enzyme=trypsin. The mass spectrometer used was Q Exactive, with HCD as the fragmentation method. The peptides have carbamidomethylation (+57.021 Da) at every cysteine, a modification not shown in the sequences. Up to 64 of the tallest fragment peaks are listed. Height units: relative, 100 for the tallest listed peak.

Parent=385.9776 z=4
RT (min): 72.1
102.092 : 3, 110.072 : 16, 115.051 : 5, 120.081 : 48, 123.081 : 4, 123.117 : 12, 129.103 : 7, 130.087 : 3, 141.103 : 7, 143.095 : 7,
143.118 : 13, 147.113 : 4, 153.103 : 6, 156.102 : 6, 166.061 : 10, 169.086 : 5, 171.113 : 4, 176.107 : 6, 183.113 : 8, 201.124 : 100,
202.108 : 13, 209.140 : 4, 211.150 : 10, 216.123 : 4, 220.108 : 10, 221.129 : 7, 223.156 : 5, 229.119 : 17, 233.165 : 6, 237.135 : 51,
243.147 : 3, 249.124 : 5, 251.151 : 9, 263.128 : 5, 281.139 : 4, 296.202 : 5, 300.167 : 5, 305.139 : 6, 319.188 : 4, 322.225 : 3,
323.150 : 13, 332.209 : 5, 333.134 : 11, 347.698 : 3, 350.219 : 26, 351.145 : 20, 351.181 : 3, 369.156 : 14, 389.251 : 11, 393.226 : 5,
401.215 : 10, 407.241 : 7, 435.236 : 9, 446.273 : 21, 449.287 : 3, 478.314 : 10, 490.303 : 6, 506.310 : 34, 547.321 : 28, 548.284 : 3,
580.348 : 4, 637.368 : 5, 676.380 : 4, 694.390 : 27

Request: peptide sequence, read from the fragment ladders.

At charge 4+, a precursor m/z of 385.9776 gives a neutral mass of 1539.881 Da.

y ladder as read from the C-terminus, with water plus a proton (19.018) as the base:
y1 147.113: +128.095 = K
y? 389.251: +242.138 = a gap that fits E + L/I, or K + N (order open)
y? 446.273: +57.022 = G
y? 547.321: +101.048 = T
y? 694.390: +147.069 = F
What remains between the final y ion and the whole peptide (MH+)? 846.50 = a stretch that the mass alone does not identify

With a proton (1.007) as the starting point, the b ladder from the N-terminus reads:
b2 237.135: +236.128 = a gap that fits H + V (order open)
b3 350.219: +113.084 = L/I
b4 449.287: +99.068 = V
b5 506.310: +57.023 = G

b 506.310 plus y 694.390 differs from the neutral mass plus two protons by 341.20 = a stretch that the mass alone does not identify

Combined: [gap 236.128]LVG[gap 341.20]FTG[gap 242.138]K. These steps give only the mass of each gap. Read L as L or I.

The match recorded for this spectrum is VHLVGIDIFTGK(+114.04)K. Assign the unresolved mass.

Gap 236.128 -> VH (236.127)
Gap 341.20 -> IDI (341.195)
Gap 242.138 -> K(+114.04) (242.138)
Total: 1539.877 Da calculated, 1539.881 Da from the precursor.

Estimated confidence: confident, 99%
What each peak is:
110.072,immonium H
120.081,immonium F
129.103,y(1)-H2O
130.087,y(1)-NH3
143.118,internal GI-CO
147.113,y(1)
171.113,internal GI
183.113,y(4)+++
201.124,internal ID-CO
209.140,a(2)
221.129,internal FT-CO
223.156,internal HL-CO
229.119,internal ID
237.135,b(2)
249.124,internal FT
251.151,internal HL
300.167,internal GK(+114.04)
322.225,a(3)
332.209,b(3)-H2O
347.698,y(5)++
350.219,b(3)
389.251,y(2)
401.215,internal TGK(+114.04)
407.241,internal HLVG
446.273,y(3)
449.287,b(4)
478.314,a(5)
506.310,b(5)
547.321,y(4)
548.284,internal FTGK(+114.04)
676.380,y(5)-H2O
694.390,y(5)